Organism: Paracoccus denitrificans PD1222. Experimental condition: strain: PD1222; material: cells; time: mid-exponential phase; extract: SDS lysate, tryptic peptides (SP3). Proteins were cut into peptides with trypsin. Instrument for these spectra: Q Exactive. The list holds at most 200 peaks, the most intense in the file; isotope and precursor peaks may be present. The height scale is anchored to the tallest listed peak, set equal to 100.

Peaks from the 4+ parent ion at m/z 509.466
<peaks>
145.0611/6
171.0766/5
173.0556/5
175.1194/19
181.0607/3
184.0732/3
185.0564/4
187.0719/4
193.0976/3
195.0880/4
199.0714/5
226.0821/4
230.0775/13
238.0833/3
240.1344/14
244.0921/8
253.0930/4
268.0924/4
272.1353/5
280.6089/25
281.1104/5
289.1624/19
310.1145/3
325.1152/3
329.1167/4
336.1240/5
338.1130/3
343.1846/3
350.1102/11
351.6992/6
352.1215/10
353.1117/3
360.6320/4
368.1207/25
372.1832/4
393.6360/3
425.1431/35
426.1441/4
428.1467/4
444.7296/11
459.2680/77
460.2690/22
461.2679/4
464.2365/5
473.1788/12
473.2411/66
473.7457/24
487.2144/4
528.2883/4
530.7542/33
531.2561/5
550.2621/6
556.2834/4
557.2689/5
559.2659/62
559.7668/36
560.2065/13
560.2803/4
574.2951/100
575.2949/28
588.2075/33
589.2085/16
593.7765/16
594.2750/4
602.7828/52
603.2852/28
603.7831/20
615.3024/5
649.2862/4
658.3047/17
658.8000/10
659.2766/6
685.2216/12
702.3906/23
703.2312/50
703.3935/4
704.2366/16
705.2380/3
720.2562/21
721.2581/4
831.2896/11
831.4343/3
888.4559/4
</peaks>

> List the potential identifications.
DDHGYDQSGDGGEKDGINR
Estimated probability: 99%
Alternative assignments: none

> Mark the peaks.
574.2951 y5+; 459.2680 y4+; 473.2411 y9++; 559.2659 y11++; 602.7828 y12++; 703.2312 b6+; 559.7668 y11++ iso1; 425.1431 b4+; 530.7542 y10++; 588.2075 b5+; 603.2852 y12++ iso1; 575.2949 y5+ iso1; 368.1207 b3+; 473.7457 y9++ iso1; 702.3906 y6+; 460.2690 y4+ iso1; 603.7831 y12++ iso2; 175.1194 y1+; 289.1624 y2+; 658.3047 y13-NH3++; 589.2085 b5+ iso1; 704.2366 b6+ iso1; 593.7765 y12-H2O++; 230.0775 int(GDG); 685.2216 b6-H2O+; 473.1788 int(DHGY); 350.1102 b3-H2O+; 444.7296 y8++; 831.2896 b7+; 352.1215 b6++; 244.0921 int(DQ); 145.0611 int(SG); 550.2621 y11-H2O++; 351.6992 y6++; 531.2561 y10++ iso1; 173.0556 int(GD); 557.2689 y5-NH3+; 272.1353 y2-NH3+; 464.2365 y9-H2O++; 594.2750 y12-H2O++ iso1; 195.0880 int(HG); 556.2834 y5-H2O+; 703.3935 y6+ iso1; 888.4559 y8+; 426.1441 b4+ iso1; 461.2679 y4+ iso2; 253.0930 int(DH); 187.0719 int(GE); 831.4343 y7+; 343.1846 y6-NH3++; 705.2380 b6+ iso2; 310.1145 int(DHG)

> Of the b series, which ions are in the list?
b3, b4, b5, b6 and b7.

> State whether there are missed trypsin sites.
The number of missed sites is 1: after K14.

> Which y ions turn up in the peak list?
y1, y2, y4, y5, y6, y7, y8, y9, y10, y11 and y12.

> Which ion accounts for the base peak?
m/z 574.2951, ion y5+, the last 5 residues (DGINR), charge 1+.